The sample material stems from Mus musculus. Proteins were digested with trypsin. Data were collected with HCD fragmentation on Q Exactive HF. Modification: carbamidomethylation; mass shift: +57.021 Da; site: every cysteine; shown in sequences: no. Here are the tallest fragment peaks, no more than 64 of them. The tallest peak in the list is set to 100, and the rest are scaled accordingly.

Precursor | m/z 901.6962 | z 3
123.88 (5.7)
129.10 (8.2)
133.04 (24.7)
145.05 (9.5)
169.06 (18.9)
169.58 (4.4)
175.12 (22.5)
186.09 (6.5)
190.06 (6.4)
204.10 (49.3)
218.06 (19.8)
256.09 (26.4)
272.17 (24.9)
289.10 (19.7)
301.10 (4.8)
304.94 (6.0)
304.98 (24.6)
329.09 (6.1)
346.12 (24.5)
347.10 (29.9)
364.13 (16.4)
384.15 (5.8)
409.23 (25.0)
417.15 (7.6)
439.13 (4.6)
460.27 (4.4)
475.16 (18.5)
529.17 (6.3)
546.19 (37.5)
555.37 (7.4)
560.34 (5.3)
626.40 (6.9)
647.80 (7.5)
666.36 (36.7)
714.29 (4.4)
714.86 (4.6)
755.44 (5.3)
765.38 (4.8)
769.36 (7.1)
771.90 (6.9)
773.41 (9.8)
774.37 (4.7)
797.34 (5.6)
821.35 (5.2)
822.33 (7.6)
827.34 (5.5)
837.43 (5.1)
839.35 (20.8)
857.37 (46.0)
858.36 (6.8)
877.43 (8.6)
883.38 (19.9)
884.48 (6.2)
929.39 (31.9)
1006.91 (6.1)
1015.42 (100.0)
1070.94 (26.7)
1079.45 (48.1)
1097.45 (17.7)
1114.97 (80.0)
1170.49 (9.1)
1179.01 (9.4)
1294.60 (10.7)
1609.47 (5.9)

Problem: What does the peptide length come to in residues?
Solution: 23 residues.

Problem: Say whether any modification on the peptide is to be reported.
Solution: Reportable modification: yes; acetylation on the N-terminus.

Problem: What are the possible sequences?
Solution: (ac)-SGCQAQGDCCSRPCGAQDKEHPR [99%]

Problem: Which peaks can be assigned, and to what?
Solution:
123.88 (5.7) n/a
129.10 (8.2) n/a
133.04 (24.7) immonium C(cam)
145.05 (9.5) n/a
169.06 (18.9) b2-H2O
169.58 (4.4) n/a
175.12 (22.5) y1
186.09 (6.5) internal QG
190.06 (6.4) internal GC-CO
204.10 (49.3) n/a
218.06 (19.8) internal GC
256.09 (26.4) n/a
272.17 (24.9) y2
289.10 (19.7) internal CQ
301.10 (4.8) n/a
304.94 (6.0) n/a
304.98 (24.6) n/a
329.09 (6.1) b3-H2O
346.12 (24.5) internal GCQ
347.10 (29.9) b3
364.13 (16.4) n/a
384.15 (5.8) n/a
409.23 (25.0) y3
417.15 (7.6) internal GCQA
439.13 (4.6) n/a
460.27 (4.4) n/a
475.16 (18.5) b4
529.17 (6.3) b5-NH3
546.19 (37.5) b5
555.37 (7.4) n/a
560.34 (5.3) n/a
626.40 (6.9) n/a
647.80 (7.5) y11²⁺
666.36 (36.7) y5
714.29 (4.4) n/a
714.86 (4.6) n/a
755.44 (5.3) n/a
765.38 (4.8) n/a
769.36 (7.1) y13²⁺
771.90 (6.9) n/a
773.41 (9.8) n/a
774.37 (4.7) n/a
797.34 (5.6) n/a
821.35 (5.2) n/a
822.33 (7.6) n/a
827.34 (5.5) n/a
837.43 (5.1) n/a
839.35 (20.8) n/a
857.37 (46.0) n/a
858.36 (6.8) n/a
877.43 (8.6) n/a
883.38 (19.9) n/a
884.48 (6.2) n/a
929.39 (31.9) y15²⁺
1006.91 (6.1) y17-NH3²⁺
1015.42 (100.0) y17²⁺
1070.94 (26.7) y18-NH3²⁺
1079.45 (48.1) y18²⁺
1097.45 (17.7) n/a
1114.97 (80.0) y19²⁺
1170.49 (9.1) y20-NH3²⁺
1179.01 (9.4) y20²⁺
1294.60 (10.7) y11
1609.47 (5.9) n/a